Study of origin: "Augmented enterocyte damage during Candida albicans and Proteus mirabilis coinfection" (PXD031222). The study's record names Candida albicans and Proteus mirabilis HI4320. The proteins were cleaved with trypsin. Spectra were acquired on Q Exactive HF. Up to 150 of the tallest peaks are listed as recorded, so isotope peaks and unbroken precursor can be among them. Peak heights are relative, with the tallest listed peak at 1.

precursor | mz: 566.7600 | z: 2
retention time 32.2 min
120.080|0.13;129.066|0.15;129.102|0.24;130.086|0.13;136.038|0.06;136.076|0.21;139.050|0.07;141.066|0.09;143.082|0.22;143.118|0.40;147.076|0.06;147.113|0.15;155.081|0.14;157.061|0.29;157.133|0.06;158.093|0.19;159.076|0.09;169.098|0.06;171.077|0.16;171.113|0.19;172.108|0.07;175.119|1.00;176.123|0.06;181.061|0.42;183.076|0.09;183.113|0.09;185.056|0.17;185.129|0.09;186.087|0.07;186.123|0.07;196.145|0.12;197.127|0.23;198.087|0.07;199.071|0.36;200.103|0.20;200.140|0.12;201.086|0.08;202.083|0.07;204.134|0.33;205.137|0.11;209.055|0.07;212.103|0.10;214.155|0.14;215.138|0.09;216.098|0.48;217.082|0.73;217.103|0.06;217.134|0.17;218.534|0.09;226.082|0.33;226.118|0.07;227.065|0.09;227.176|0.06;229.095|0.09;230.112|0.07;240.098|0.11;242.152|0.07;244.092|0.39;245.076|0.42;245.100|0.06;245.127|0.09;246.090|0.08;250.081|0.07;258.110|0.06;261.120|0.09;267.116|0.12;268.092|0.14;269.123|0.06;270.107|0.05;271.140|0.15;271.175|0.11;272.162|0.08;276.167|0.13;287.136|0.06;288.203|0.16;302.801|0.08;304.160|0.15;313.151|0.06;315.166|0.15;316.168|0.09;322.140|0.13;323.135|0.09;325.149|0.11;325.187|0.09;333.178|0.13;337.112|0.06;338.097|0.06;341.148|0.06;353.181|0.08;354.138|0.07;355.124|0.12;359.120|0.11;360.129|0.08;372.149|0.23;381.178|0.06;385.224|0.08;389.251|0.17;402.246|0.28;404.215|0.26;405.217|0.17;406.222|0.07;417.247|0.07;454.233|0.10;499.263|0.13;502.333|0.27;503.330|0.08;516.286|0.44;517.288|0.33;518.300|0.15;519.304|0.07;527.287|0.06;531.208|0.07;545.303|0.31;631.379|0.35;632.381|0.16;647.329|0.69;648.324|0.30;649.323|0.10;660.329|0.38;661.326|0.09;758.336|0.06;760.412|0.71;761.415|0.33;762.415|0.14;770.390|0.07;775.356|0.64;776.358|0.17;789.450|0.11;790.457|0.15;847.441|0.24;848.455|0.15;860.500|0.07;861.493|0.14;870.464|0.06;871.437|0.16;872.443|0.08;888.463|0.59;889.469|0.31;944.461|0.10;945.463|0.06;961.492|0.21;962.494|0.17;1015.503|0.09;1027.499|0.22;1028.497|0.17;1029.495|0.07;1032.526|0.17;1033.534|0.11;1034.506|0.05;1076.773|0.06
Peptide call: DEIDDQIER
Confidence: firm, 99%
Chemical formula: C45H73N13O21 | Calculated monoisotopic mass: 1131.5044 Da | Intensity explained: 18% | Backbone bonds with an ion: 7 of 8 | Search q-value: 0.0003 | Taxon: Proteus mirabilis | Observed mass: 1131.505 Da | Order not shown by the fragments: D1-E2
Fragment matches:
- 158.093: y1-NH3
- 175.119: y1
- 176.123: y1+i
- 217.082: a2
- 227.065: b2-H2O
- 245.076: b2
- 287.136: y2-NH3
- 304.160: y2
- 417.247: y3
- 527.287: y4-H2O
- 545.303: y4
- 660.329: y5
- 661.326: y5+i
- 758.336: y6-NH3
- 775.356: y6
- 776.358: y6+i
Likely also present: NEQLMNNIR (2+), giving b2 244.092, y2 288.203, b3 372.149, y3 402.246, y4 516.286, y5 647.329, y6 760.412